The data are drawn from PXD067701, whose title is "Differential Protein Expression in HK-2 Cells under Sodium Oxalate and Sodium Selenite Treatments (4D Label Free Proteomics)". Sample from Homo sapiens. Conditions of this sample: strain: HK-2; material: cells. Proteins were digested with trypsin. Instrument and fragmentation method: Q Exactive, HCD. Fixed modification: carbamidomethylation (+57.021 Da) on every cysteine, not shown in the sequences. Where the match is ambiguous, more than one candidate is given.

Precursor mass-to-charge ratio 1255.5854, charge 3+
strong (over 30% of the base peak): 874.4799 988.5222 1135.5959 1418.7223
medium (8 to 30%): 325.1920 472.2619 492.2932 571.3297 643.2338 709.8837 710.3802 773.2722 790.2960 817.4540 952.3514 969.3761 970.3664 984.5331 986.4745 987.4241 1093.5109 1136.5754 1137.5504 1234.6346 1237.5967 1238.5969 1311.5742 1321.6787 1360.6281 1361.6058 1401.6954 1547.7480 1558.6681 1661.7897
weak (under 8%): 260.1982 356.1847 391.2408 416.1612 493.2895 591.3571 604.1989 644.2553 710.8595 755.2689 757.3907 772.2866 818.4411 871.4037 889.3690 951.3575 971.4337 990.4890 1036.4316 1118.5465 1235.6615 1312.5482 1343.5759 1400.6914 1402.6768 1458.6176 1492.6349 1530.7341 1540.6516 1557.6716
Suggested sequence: SYDNYEGSAPNLFVWNDMNEPSVFNGPEVTMLK
Confidence in the match: confident, 99%
Modifications: none
Calculated monoisotopic mass: 3763.6811 Da
Precursor error: +14.2 ppm
Share of listed intensity explained: 63%
Cleavages seen: 18 of 32
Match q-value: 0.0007
Measured neutral mass: 3763.734 Da
Peptide ends: one end was not made by the enzyme
Residues whose order the peaks leave open: S1-Y5, G7-L12, W15-M18, P27-E28, L32-K33
Labelled peaks: 1418.7223 (y13); 1135.5959 (y10); 874.4799 (y8); 988.5222 (y9); 492.2932 (y4); 710.3802 (y13^2+ isotope); 709.8837 (y13^2+); 969.3761 (b9-H2O); 970.3664 (b9-NH3); 817.4540 (y7); 1661.7897 (y15); 1547.7480 (y14); 1401.6954 (y13-NH3); 1321.6787 (y12); 1234.6346 (y11); 472.2619 (PNLF internal); 643.2338 (b5); 1311.5742 (b12); 571.3297 (PNLFV internal); 1558.6681 (b14 isotope); 260.1982 (y2); 1557.6716 (b14); 1118.5465 (y10-NH3); 391.2408 (y3); 1530.7341 (y14-NH3); 755.2689 (b6-NH3); 591.3571 (y5); 1540.6516 (b14-NH3); 1458.6176 (b13); 416.1612 (WND internal); 772.2866 (b6)